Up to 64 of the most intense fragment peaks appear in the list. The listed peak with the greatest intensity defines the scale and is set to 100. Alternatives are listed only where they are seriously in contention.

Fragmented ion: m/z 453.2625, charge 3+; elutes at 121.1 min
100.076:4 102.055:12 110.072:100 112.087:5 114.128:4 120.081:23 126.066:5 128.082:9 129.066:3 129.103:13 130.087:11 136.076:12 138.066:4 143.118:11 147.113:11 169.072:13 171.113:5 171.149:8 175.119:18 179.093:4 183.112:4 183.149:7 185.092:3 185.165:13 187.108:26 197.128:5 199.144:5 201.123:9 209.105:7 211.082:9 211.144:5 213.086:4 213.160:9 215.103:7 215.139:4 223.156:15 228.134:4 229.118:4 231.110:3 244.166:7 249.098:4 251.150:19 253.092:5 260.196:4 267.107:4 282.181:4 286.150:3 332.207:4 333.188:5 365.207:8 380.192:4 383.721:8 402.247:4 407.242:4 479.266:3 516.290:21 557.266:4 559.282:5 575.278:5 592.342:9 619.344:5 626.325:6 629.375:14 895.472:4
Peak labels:
175.119,y1
402.247,y3
516.290,y4
629.375,y5
383.721,y6²⁺
895.472,y7
251.150,b2
592.342,b5
365.207,b6²⁺
286.150,y2-NH3
332.207,b3-H2O
223.156,a2
380.192,IEH internal
479.266,VIEH internal
102.055,imm. E
110.072,imm. H
112.087,imm. R-NH3
Call: HLVIEHINVQR, high, 99%
PTMs: none | Molecular formula: C60H100N20O16 | Precursor error: +2.2 ppm | Share of listed intensity explained: 43% | Bond coverage: 7 of 10 | From protein: Large ribosomal subunit protein uL22 (rpl-17, Q9BL19) | Species: Caenorhabditis elegans | Precursor neutral mass: 1356.766 Da | Specificity: one end was not made by the enzyme

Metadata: The study's record names Caenorhabditis elegans and Homo sapiens. The protease here was trypsin. Mass spectrometer: Q Exactive HF. Fragmentation method: HCD.